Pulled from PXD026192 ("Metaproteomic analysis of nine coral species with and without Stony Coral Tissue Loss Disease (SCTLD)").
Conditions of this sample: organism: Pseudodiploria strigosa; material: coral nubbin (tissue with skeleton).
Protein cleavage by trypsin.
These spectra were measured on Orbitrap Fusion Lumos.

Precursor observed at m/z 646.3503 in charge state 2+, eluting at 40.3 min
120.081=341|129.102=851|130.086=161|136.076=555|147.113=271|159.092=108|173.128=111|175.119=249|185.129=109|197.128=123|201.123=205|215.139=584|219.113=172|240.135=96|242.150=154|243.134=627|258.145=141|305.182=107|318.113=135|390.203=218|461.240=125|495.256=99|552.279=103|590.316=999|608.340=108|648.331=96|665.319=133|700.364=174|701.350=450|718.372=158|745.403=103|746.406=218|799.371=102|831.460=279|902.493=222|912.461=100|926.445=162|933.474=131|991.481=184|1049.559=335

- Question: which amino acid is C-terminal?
  K, that is, lysine.

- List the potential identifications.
  LEFAIQPSTTGK
Assignment confidence: almost certain

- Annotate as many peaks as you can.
  590.316 = y6 | 129.102 = y1-H2O | 243.134 = b2 | 215.139 = a2 | 701.350 = y7-NH3 | 120.081 = F immonium | 1049.559 = y10 | 831.460 = y8 | 147.113 = y1 | 902.493 = y9 | 390.203 = b3 | 700.364 = y7-H2O | 219.113 = internal FA | 130.086 = y1-NH3 | 718.372 = y7 | 242.150 = internal IQ | 461.240 = b4 | 185.129 = internal AI | 305.182 = y3